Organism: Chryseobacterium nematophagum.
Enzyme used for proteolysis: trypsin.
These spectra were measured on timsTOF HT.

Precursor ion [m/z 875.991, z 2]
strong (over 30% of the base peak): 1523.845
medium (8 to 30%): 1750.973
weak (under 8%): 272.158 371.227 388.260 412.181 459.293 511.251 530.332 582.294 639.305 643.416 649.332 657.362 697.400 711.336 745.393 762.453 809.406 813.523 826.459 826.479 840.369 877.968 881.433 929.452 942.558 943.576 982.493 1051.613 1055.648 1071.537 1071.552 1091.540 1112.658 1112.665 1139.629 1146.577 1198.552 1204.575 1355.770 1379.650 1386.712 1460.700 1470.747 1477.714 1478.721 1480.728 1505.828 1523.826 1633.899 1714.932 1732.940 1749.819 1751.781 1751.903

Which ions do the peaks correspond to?
m/z 388.26: y4
m/z 459.29: y5
m/z 530.33: y6
m/z 643.42: y7
m/z 813.52: y9
m/z 942.56: y10
m/z 1055.65: y11
m/z 1112.67: y12
m/z 1355.77: y14
m/z 1523.85: y16
m/z 826.46: y17 2+
m/z 511.25: b5
m/z 639.31: b6
m/z 809.41: b8
m/z 371.23: y4-NH3
m/z 1505.83: y16-H2O
m/z 1633.90: y17-H2O
m/z 1091.54: b11-NH3
m/z 1750.97: precursor
m/z 412.18: int QPAD

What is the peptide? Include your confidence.
VQPADQGLQ[Deamidated]GLIAAGLAK (0.99)

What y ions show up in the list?
y4, y5, y6, y7, y9, y10, y11, y12, y14, y16 and y17.

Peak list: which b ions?
b5, b6 and b8.